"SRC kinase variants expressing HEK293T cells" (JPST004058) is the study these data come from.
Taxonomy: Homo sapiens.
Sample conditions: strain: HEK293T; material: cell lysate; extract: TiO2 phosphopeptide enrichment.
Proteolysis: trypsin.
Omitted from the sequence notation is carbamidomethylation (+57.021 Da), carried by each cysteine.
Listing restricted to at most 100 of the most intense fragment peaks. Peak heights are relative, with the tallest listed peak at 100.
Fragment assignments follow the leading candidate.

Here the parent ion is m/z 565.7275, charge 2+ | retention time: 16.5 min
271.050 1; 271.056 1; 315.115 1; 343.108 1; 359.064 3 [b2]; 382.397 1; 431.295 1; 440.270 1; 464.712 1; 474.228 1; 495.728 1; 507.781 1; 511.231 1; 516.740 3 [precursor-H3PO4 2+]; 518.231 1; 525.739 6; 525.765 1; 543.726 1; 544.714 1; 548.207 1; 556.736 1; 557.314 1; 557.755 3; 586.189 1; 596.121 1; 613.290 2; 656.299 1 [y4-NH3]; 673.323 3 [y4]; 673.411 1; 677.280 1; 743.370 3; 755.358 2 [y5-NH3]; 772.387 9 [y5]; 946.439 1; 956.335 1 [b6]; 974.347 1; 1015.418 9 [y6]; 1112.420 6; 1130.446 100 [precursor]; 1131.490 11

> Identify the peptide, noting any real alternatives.
- DY(+79.97)VY(+79.97)VRR (secure)

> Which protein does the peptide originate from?
StAR-related lipid transfer protein 7, mitochondrial (STARD7, Q9NQZ5), residues 227 to 233.

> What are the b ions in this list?
b2 and b6.

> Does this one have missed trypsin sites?
1 missed, following R6.

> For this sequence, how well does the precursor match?
The mass error is +4.0 ppm, as the calculated m/z is 565.7252.